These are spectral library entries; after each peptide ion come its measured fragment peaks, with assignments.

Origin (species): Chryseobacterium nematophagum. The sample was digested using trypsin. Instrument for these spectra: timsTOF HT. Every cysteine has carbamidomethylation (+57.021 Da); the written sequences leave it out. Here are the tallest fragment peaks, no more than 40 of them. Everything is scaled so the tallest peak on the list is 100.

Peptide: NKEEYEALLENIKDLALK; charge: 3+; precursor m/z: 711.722
312.154 | 19; 324.229 | 2
330.168 | 12; 372.185 | 2 b_3
425.242 | 10; 436.222 | 3
493.248 | 5; 541.339 | 2 y_5-H2O
545.802 | 2; 601.335 | 3
656.310 | 13; 670.910 | 2 y_12^2
677.369 | 4; 687.436 | 4 y_6
732.379 | 3; 769.391 | 9
793.338 | 3 b_6; 864.367 | 5 b_7
881.484 | 7 y_15^2; 897.507 | 2
914.550 | 2; 914.570 | 3 y_8
946.509 | 4; 946.521 | 2
961.519 | 2; 977.456 | 4 b_8
979.531 | 100; 980.496 | 3
1043.609 | 4 y_9; 1092.616 | 6
1193.667 | 3; 1632.934 | 3 y_14
1873.995 | 2 y_16-NH3; 1891.016 | 6 y_16
2019.105 | 6 y_17; 2029.068 | 4
2097.106 | 3; 2100.099 | 3
2116.118 | 14; 2135.153 | 10
Match probability: 99%